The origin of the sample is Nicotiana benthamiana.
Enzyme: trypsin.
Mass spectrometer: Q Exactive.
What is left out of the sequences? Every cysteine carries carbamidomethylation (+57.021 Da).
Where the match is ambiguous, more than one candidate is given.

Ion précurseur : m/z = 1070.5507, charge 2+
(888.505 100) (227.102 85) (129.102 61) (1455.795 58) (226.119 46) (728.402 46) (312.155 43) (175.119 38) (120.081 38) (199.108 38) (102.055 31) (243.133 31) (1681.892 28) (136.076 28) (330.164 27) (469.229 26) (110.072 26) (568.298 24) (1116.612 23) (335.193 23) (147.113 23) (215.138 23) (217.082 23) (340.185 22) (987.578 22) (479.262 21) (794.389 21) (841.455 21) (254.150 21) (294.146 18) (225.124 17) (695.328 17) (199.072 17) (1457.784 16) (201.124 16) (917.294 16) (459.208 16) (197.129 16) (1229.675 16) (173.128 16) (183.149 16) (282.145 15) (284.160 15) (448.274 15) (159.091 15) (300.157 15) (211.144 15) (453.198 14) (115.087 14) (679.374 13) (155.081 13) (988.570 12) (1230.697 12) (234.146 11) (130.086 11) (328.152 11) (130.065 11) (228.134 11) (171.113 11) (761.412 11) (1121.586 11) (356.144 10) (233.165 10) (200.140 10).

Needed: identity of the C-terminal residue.
It is lysine (K).

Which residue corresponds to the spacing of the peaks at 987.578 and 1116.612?
With a residue mass of 129.043, glutamate (E) matches the gap of 129.034.

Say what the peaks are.
102.055 a(1), 129.102 y(1)-H2O, 130.086 y(1)-NH3, 147.113 y(1), 199.072 b(2)-H2O, 217.082 b(2), 234.146 y(2), 312.155 b(3)-H2O, 328.152 internal PTE, 330.164 b(3), 335.193 y(3), 340.185 internal IEP, 356.144 internal EPE, 448.274 y(4), 453.198 internal EPEP, 459.208 b(4), 469.229 internal IEPE, 568.298 internal PELEV, 695.328 internal PEPELE, 728.402 y(13)^2, 841.455 y(15)^2, 888.505 y(8), 987.578 y(9), 1116.612 y(10), 1455.795 y(13), 1681.892 y(15)

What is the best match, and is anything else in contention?
ESIEPEPELEVPTELITSK
P(correct): 99%

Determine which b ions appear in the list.
b2, b3 and b4.

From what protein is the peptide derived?
Stromal processing peptidase, chloroplastic (LOC107818630, A0A1S4CGA9, Nicotiana tabacum), residues 703 to 721.

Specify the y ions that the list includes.
y1, y2, y3, y4, y8, y9, y10, y13 and y15.